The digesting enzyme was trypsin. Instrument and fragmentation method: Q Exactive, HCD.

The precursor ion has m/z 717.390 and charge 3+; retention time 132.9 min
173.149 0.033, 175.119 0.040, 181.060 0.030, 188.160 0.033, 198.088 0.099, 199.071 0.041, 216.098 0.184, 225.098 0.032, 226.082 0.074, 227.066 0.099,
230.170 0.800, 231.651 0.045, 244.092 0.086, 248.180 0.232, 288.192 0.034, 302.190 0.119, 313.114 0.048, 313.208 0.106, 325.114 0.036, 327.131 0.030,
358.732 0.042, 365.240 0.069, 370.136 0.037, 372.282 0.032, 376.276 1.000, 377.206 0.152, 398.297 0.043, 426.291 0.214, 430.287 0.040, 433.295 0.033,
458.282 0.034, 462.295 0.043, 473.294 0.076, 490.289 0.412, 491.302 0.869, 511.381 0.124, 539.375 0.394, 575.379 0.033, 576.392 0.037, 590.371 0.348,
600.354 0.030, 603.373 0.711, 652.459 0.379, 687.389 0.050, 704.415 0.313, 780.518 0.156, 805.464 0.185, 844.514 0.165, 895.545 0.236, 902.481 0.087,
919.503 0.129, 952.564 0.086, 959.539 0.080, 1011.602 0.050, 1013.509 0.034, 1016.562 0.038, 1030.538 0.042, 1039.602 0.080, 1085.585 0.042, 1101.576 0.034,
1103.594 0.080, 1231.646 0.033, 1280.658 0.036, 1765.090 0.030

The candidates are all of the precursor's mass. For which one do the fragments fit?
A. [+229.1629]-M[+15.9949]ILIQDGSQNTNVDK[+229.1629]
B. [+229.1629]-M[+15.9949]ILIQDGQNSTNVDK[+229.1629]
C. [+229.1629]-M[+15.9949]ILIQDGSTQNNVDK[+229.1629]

Option A, [+229.1629]-M[+15.9949]ILIQDGSQNTNVDK[+229.1629].

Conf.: 0.99
Annotation:
y1	376.276
y2	491.302
y3	590.371
y4	704.415
y5	805.464
y6	919.503
b1	377.206
b2	490.289
b3	603.373
b5	844.514
b6	959.539
b7	1016.562
b8	1103.594
b9	1231.646
y2-H2O	473.294
y4-NH3	687.389
y6-NH3	902.481
y7-NH3	1030.538
b2-CH4SO	426.291
b3-CH4SO	539.375
b4-CH4SO	652.459
b5-CH4SO	780.518
b6-CH4SO	895.545
b7-CH4SO	952.564
b8-CH4SO	1039.602
b8-H2O	1085.585
a2	462.295
a3	575.379
int SQ-H2O	198.088
int SQ	216.098
int QD	244.092
intact tag	230.170